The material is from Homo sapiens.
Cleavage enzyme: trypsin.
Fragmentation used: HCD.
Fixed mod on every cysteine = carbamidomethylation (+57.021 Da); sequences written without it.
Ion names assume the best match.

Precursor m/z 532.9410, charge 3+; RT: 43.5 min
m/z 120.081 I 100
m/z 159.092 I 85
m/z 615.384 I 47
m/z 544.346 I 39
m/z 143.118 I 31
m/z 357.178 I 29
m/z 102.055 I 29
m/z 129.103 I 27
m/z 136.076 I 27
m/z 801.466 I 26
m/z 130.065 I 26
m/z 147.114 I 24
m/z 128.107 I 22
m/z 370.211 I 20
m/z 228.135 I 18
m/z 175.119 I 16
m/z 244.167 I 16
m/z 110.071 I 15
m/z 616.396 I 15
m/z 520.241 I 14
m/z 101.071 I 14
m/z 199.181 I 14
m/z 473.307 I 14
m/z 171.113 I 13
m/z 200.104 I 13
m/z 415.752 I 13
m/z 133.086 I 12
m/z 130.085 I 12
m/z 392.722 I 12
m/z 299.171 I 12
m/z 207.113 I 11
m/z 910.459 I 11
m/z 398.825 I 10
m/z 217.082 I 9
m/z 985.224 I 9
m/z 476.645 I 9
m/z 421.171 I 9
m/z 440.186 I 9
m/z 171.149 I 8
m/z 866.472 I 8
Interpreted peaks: 147.114 = y1 | 473.307 = y4 | 544.346 = y5 | 615.384 = y6 | 801.466 = y7 | 228.135 = b2 | 357.178 = b3 | 520.241 = b4 | 129.103 = y1-18 | 130.085 = y1-17 | 392.722 = y7-17(2+) | 200.104 = internal-AQ | 299.171 = internal-AQV | 370.211 = internal-AAQV | 421.171 = internal-QEY | 440.186 = internal-EYF | 101.071 = Q immonium | 102.055 = E immonium | 120.081 = F immonium | 136.076 = Y immonium | 159.092 = W immonium
First choice: VQEYFEWAAQVVK
Confidence in the match: 0.99
Not ruled out: none in contention
Mods: none
Formula: C76H109N17O21
Theoretical neutral mass: 1595.7984 Da
Intensity explained: 68%
Backbone bonds with an ion: 8 of 12
From protein: Guanosine-3',5'-bis(diphosphate) 3'-pyrophosphohydrolase MESH1 (HDDC3, Q8N4P3)
Protein positions: 143-155
Organism: Homo sapiens
Neutral mass: 1595.801 Da